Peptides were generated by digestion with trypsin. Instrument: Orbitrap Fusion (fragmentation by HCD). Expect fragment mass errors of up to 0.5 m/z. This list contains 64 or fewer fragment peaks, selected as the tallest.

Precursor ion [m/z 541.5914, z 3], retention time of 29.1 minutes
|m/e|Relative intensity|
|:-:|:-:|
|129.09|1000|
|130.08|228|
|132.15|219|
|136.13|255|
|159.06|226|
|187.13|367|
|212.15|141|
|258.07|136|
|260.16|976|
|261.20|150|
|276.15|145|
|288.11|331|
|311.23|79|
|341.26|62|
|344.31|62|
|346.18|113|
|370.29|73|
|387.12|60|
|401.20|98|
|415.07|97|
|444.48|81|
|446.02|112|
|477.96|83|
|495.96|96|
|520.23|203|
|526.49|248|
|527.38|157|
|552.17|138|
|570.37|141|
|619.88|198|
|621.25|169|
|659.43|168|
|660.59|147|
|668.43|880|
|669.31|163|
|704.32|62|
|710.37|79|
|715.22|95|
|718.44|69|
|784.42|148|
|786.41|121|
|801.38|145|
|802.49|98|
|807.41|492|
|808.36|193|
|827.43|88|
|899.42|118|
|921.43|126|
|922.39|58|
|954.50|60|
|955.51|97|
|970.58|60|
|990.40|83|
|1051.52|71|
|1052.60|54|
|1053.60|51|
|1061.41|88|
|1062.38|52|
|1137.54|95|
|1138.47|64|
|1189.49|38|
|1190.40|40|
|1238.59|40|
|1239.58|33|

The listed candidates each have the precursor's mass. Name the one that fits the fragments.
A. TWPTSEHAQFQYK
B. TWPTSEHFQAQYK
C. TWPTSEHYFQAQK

C, TWPTSEHYFQAQK.

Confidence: firm, 99%
Fragment matches:
129.09  y1-H2O
136.13  Y immonium
159.06  W immonium
258.07  y2-NH3
260.16  a2
288.11  b2
311.23  y5²⁺
346.18  y3
446.02  y11³⁺
619.88  y10²⁺
621.25  y5
659.43  y11-H2O²⁺
668.43  y11²⁺
784.42  y6
921.43  y7
922.39  y7 isotope
1137.54  y9
1138.47  y9 isotope
1238.59  y10
1239.58  y10 isotope